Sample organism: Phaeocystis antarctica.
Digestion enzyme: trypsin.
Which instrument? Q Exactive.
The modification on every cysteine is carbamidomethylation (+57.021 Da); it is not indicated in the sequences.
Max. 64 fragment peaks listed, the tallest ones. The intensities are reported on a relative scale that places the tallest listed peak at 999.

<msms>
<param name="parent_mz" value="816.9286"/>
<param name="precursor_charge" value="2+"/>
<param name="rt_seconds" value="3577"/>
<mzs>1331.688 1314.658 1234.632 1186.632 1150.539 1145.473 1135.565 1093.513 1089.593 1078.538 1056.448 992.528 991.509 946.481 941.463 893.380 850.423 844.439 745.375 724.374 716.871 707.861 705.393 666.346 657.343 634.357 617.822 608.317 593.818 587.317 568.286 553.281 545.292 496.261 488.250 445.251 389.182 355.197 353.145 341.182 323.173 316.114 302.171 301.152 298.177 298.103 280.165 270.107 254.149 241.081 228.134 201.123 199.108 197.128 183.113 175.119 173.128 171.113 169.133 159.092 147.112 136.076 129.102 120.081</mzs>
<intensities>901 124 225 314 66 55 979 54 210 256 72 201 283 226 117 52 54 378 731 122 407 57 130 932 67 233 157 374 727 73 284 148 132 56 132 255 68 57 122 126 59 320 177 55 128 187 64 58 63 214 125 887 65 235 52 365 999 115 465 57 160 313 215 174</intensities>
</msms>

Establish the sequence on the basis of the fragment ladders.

The precursor's neutral mass is 1631.843 Da, given m/z 816.9286 and charge 2+.

y ladder as read from the C-terminus, with water plus a proton (19.018) as the base:
y1 175.119: +156.101 = R
y ion 445.251: +270.132 = a gap that may be N + R (this step gives no order)
y ion 608.317: +163.066 = Y
y ion 745.375: +137.058 = H
y ion 844.439: +99.064 = V
y ion 991.509: +147.070 = F
y ion 1078.538: +87.029 = S
y ion 1135.565: +57.027 = G
y ion 1234.632: +99.067 = V
y ion 1331.688: +97.056 = P
What is left from the last y ion to MH+: 301.16 = a gap, left open

With a proton (1.007) as the starting point, the b ladder from the N-terminus reads:
b2 201.123: +200.116 = a gap that may be L/I + S, or T + V (this step gives no order)
b3 302.171: +101.048 = T

From these steps alone: <200.116>TPVGSFVHY<270.132>R.

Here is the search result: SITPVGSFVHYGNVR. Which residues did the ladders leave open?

The gap of 200.116 is SI, calculated 200.116.
The gap of 270.132 is GNV, calculated 270.133.
Its calculated mass is 1631.842 Da, and the precursor gives 1631.843.

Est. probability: 0.99
Ions assigned: immonium F at 120.081, immonium Y at 136.076, int. PV-CO at 169.133, int. TP-CO at 171.113, a2 at 173.128, y1 at 175.119, b2-H2O at 183.113, int. PV at 197.128, int. TP at 199.108, b2 at 201.123, int. PVG at 254.149, int. TPV-H2O at 280.165, int. TPV at 298.177, b3 at 302.171, int. PVGS at 341.182, int. TPVG at 355.197, y4 at 445.251, int. PVGSF at 488.250, y8^2 at 496.261, y10^2 at 568.286, int. PVGSFV at 587.317, y5 at 608.317, y11^2 at 617.822, y12-H2O^2 at 657.343, y12^2 at 666.346, y13-H2O^2 at 707.861, y13^2 at 716.871, y6 at 745.375, y7 at 844.439, y8 at 991.509, y9 at 1078.538, y10 at 1135.565, y11 at 1234.632, y12-NH3 at 1314.658, y12 at 1331.688